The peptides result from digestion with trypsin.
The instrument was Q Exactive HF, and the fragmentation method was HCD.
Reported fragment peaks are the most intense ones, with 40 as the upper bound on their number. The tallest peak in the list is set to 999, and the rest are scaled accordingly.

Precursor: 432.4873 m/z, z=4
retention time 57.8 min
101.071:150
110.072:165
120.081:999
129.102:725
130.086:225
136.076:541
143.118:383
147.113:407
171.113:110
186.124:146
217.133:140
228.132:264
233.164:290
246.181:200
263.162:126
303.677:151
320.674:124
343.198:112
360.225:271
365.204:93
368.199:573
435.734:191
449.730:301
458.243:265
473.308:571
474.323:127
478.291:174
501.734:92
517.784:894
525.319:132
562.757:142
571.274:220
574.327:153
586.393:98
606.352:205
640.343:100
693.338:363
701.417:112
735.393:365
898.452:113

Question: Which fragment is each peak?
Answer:
- immonium Q, 101.071
- immonium H, 110.072
- y1-18, 129.102
- y1-17, 130.086
- immonium Y, 136.076
- y1, 147.113
- int LN, 228.132
- y2, 246.181
- b5(2+), 303.677
- y3-17, 343.198
- y3, 360.225
- b3, 365.204
- b6(2+), 368.199
- b7(2+), 449.730
- y4, 473.308
- b4, 478.291
- b9-17(2+), 562.757
- b9(2+), 571.274
- y5, 586.393
- b5, 606.352
- y6, 701.417
- b6, 735.393
- b7, 898.452

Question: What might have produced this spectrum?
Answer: ARHLQEYQDLLNVK (prob. 99%)

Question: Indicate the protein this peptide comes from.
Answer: Glial fibrillary acidic protein (Gfap, P03995), residues 340 to 353.